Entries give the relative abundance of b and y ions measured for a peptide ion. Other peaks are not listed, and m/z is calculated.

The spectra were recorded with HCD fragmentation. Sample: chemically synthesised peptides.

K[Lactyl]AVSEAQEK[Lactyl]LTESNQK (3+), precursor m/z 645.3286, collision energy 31
147.113 38 y1
195.111 5 y3++
272.160 44 b2
275.171 13 y2
329.674 13 b6++
353.672 4 y6++
371.229 54 b3
389.214 15 y3
410.214 2 y7++
458.261 22 b4
476.246 56 y4
510.272 12 y8++
558.283 9 b9++
574.793 1 y9++
587.304 33 b5
605.289 34 y5
614.825 10 b10++
658.341 19 b6
674.341 4 y11++
706.337 100 y6
786.399 16 b7
819.421 61 y7
867.431 2 y15++
915.442 31 b8
1019.537 19 y8
1115.558 15 b9
1148.579 17 y9
1545.764 1 b13

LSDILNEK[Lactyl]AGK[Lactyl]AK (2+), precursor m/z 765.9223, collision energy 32
147.113 36 y1
201.123 44 b2
218.150 25 y2
316.150 100 b3
418.266 8 y3
429.234 34 b4
438.245 1 y7++
475.287 22 y4
542.318 3 b5
546.325 34 y5
557.293 3 b10++
656.361 2 b6
657.351 3 b11++
746.441 21 y6
785.404 3 b7
875.483 26 y7
989.526 74 y8
1102.610 37 y9
1113.579 4 b10
1215.694 9 y10
1313.695 2 b11
1330.721 4 y11
1417.753 1 y12

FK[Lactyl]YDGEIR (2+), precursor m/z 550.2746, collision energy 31
175.119 22 y1
288.203 19 y2
348.192 30 b2
406.677 1 b6++
417.246 1 y3
474.267 27 y4
476.740 8 y7++
511.255 5 b3
589.294 32 y5
626.282 1 b4
752.357 100 y6
812.346 1 b6
952.473 13 y7

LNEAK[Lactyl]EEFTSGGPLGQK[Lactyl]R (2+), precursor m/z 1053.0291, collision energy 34
175.119 31 y1
228.134 36 b2
357.177 31 b3
375.235 18 y2
428.214 17 b4
503.294 11 y3
560.315 52 y4
610.325 5 y11++
628.330 13 b5
673.399 6 y5
770.452 37 y6
827.473 37 y7
884.495 76 y8
971.527 89 y9
1072.575 100 y10
1219.643 94 y11
1348.686 90 y12
1477.728 86 y13
1677.844 27 y14
1748.881 7 y15

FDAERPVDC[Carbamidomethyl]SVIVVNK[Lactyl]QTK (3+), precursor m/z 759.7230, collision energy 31
147.113 46 y1
248.160 9 y2
263.103 27 b2
334.140 3 b3
376.219 18 y3
395.227 5 y6++
444.761 4 y7++
465.719 6 b8++
576.335 28 y4
619.283 24 b5
690.378 66 y5
716.336 5 b6
731.882 2 y12++
789.446 100 y6
815.405 14 b7
829.943 3 y14++
888.515 98 y7
930.432 24 b8
1001.599 74 y8
1066.028 2 b18++
1100.667 8 y9
1187.699 1 y10

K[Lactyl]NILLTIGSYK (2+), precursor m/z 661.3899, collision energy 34
147.113 19 y1
310.176 15 y2
315.166 100 b2
397.208 13 y3
428.250 67 b3
454.230 44 y4
541.334 7 b4
567.314 27 y5
654.419 2 b5
668.361 48 y6
781.445 64 y7
894.529 78 y8
1007.614 47 y9
1121.656 22 y10

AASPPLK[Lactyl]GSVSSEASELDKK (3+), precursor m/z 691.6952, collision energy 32
143.081 96 b2
147.113 57 y1
230.114 53 b3
275.208 33 y2
327.166 1 b4
360.200 37 y6++
390.235 9 y3
395.719 2 y7++
503.319 11 y4
503.756 12 y9++
537.303 4 b6
547.272 16 y10++
596.806 4 y11++
632.361 29 y5
640.322 9 y12++
642.328 16 b13++
668.833 25 y13++
719.393 32 y6
768.891 6 y14++
790.430 49 y7
825.433 3 y15++
873.960 100 y16++
881.473 10 b9
919.473 5 y8
922.486 87 y17++
963.986 1 b19++
966.002 11 y18++
1006.505 9 y9
1093.537 15 y10
1192.606 1 y11
1279.638 1 y12
1336.659 6 y13
1441.717 7 b15
1570.760 2 b16

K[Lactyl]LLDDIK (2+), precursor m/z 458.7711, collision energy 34
147.113 86 y1
260.197 100 y2
314.207 44 b2
375.224 17 y3
427.292 16 b3
490.251 28 y4
542.318 17 b4
603.335 97 y5
657.345 14 b5
716.419 55 y6

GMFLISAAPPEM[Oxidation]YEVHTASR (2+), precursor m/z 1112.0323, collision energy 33
175.119 19 y1
189.069 7 b2
336.138 70 b3
449.222 22 b4
668.304 9 y11++
670.363 13 y6
716.830 78 y12++
962.469 12 y8
1335.600 11 y11
1432.653 100 y12
1503.690 12 y13
1661.759 12 y15

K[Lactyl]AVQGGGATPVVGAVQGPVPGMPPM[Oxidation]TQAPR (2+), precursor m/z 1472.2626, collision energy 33
175.119 45 y1
272.172 34 y2
371.229 63 b3
842.437 39 b9
913.456 97 y8
1198.571 100 y11